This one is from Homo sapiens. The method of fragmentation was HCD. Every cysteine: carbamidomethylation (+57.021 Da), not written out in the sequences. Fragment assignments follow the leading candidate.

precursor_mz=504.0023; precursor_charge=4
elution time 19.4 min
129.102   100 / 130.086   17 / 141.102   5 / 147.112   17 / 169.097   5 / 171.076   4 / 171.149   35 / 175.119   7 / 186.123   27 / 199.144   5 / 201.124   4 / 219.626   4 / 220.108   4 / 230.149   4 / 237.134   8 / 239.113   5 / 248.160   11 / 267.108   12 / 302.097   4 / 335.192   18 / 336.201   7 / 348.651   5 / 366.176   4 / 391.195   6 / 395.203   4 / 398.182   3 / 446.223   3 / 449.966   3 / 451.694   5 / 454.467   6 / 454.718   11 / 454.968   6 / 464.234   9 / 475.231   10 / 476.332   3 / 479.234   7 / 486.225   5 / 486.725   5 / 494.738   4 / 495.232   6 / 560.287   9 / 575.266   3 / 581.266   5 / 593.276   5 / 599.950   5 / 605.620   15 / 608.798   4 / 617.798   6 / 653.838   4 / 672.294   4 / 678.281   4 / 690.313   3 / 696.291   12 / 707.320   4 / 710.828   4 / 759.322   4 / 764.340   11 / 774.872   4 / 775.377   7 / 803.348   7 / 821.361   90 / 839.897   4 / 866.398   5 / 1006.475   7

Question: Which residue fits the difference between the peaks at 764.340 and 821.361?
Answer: Difference 57.021, in line with glycine (G) (residue mass 57.021).

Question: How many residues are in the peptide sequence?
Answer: The peptide has 19 residues.

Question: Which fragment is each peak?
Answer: 147.112 (y1); 248.160 (y2); 335.192 (y3); 464.234 (y4); 593.276 (y5); 707.320 (y6); 764.340 (y7); 821.361 (y8); 475.231 (y9^2+); 1006.475 (y10); 560.287 (y11^2+); 617.798 (y12^2+); 710.828 (y14^2+); 774.872 (y15^2+); 605.620 (y17^3+); 454.467 (y17^4+); 479.234 (y18^4+); 199.144 (b2); 336.201 (b3); 653.838 (b13^2+); 775.377 (b15^2+); 839.897 (b16^2+); 129.102 (y1-H2O); 130.086 (y1-NH3); 230.149 (y2-H2O); 446.223 (y4-H2O); 575.266 (y5-H2O); 803.348 (y8-H2O); 494.738 (y10-H2O^2+); 495.232 (y10-NH3^2+); 171.149 (a2); 186.123 (internal GK); 237.134 (internal VH); 239.113 (internal HE-CO); 267.108 (internal HE); 302.097 (internal ADD); 366.176 (internal VHE); 395.203 (internal HEK); 454.718 (y17^4+ isotope); 454.968 (y17^4+ 2nd isotope)

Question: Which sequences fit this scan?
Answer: VVHEKADDLGKGGNEESTK
Confidence: 0.99